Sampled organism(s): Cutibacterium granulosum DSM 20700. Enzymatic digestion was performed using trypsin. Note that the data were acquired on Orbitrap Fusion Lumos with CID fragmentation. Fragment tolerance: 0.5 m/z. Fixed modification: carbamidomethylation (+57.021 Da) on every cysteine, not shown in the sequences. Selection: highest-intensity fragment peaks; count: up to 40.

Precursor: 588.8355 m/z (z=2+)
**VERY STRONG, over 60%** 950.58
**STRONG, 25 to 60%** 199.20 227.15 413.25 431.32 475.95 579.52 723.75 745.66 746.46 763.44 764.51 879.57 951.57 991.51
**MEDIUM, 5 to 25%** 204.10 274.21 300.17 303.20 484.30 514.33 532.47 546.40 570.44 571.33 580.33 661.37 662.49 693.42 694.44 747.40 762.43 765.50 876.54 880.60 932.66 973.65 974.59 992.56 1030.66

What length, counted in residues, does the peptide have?
11 residues long.

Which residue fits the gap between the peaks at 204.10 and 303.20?
The spacing of 99.10 matches valine (V), whose residue mass is 99.07.

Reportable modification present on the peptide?
Modifications to report: none.

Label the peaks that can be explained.
y9 (950.58) | y9²⁺ (475.95) | y9 M+1 (951.57) | a2 (199.20) | y7 (764.51) | y8 (879.57) | b4 (413.25) | b2 (227.15) | precursor-H2O²⁺ (579.52) | y4 (431.32) | y6 (693.42) | b9 (973.65) | y10²⁺ (532.47) | y5 (546.40) | y8 M+1 (880.60) | y6 M+1 (694.44) | y2 (204.10) | b5 (484.30) | b10 (1030.66) | y7 M+1 (765.50) | b9 M+1 (974.59) | y3 (303.20)

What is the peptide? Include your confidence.
LIADAFDKVGK
ID confidence: 99%
Other contenders: -

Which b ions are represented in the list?
b2, b4, b5, b9 and b10.

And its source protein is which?
60 kDa chaperonin (H641_06158, U1FB68), residues 160 to 170; number of other genes with the same peptide: 1.

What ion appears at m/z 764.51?
The signal at m/z 764.51 corresponds to y7, namely the last 7 residues (AFDKVGK), charge 1+.

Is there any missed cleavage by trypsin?
No cut occurred after K8, so the count is 1.